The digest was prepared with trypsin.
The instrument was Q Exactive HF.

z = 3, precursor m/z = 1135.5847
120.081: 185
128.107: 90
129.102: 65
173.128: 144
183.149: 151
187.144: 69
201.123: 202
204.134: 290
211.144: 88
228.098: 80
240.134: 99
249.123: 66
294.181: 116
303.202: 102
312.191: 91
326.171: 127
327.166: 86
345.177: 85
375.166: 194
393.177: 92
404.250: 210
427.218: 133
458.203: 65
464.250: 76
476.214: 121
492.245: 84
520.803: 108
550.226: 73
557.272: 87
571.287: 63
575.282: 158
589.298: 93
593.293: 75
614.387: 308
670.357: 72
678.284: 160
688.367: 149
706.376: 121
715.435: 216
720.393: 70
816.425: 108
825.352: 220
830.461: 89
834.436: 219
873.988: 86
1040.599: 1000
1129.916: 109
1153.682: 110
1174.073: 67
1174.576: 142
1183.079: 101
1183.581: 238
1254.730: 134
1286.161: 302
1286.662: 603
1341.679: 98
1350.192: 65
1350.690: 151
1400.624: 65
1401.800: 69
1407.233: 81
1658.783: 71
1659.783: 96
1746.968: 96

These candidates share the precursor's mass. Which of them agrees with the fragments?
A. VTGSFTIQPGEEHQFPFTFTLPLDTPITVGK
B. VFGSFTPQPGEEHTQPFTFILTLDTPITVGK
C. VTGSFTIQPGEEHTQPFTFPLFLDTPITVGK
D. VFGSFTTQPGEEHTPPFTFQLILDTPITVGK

A, VTGSFTIQPGEEHQFPFTFTLPLDTPITVGK.

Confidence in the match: 99%
Peak annotations:
204.134,y2
303.202,y3
404.250,y4
614.387,y6
715.435,y7
830.461,y8
1040.599,y10
520.803,y10²⁺
1153.682,y11
1254.730,y12
1401.800,y13
1746.968,y16
873.988,y16²⁺
1286.161,y23²⁺
1350.192,y24²⁺
201.123,b2
345.177,b4
492.245,b5
593.293,b6
706.376,b7
834.436,b8
1658.783,b15
1183.079,b21²⁺
129.102,y1-H2O
1341.679,y24-NH3²⁺
240.134,b3-H2O
327.166,b4-H2O
575.282,b6-H2O
688.367,b7-H2O
816.425,b8-H2O
1174.073,b21-H2O²⁺
1174.576,b21-NH3²⁺
173.128,a2
464.250,a5
1129.916,precursor-NH3³⁺
183.149,LP-CO internal
211.144,LP internal
249.123,FT internal
294.181,TLP-H2O internal
312.191,TLP internal
326.171,PLD internal
393.177,TGSF internal
427.218,PLDT internal
550.226,PGEEH internal
678.284,PGEEHQ internal
120.081,imm. F
1183.581,b21²⁺ M+1
1286.662,y23²⁺ M+1
1350.690,y24²⁺ M+1
1659.783,b15 M+1